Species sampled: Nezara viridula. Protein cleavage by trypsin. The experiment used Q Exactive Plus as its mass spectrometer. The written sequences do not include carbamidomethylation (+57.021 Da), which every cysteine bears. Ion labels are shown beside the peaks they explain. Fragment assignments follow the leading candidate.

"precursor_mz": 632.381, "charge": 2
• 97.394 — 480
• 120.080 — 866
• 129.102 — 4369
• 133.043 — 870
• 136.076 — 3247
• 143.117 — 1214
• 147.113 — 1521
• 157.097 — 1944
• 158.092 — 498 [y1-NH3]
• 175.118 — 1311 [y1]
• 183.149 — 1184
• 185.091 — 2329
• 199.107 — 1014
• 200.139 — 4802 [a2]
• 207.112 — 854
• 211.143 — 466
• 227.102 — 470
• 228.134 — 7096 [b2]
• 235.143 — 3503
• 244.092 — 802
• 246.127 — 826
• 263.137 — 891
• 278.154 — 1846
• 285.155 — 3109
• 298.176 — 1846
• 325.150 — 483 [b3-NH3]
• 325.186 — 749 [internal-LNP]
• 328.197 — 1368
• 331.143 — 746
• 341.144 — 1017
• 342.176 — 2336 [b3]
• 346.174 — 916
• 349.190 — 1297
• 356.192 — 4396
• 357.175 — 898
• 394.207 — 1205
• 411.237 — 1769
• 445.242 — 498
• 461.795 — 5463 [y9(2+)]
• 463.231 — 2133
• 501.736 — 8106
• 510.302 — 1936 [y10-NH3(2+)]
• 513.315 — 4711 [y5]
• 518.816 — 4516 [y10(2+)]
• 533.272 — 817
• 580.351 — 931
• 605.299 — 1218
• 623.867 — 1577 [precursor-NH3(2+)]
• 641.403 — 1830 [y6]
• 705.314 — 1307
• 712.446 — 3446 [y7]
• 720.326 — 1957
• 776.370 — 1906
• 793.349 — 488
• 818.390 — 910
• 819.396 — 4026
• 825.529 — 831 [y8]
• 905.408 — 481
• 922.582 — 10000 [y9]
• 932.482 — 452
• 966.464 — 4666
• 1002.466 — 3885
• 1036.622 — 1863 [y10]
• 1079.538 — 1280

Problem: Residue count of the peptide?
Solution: It contains 12 residues.

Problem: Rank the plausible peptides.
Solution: NLNPIAKPLAGR 99%

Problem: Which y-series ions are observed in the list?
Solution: y1, y5, y6, y7, y8, y9 and y10.

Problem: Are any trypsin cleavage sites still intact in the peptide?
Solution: Zero missed sites.

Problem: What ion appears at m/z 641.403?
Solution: Ion: y6. m/z: 641.403. Corresponds to the last 6 residues (KPLAGR), charge 1+.

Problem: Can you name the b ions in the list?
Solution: b2 and b3.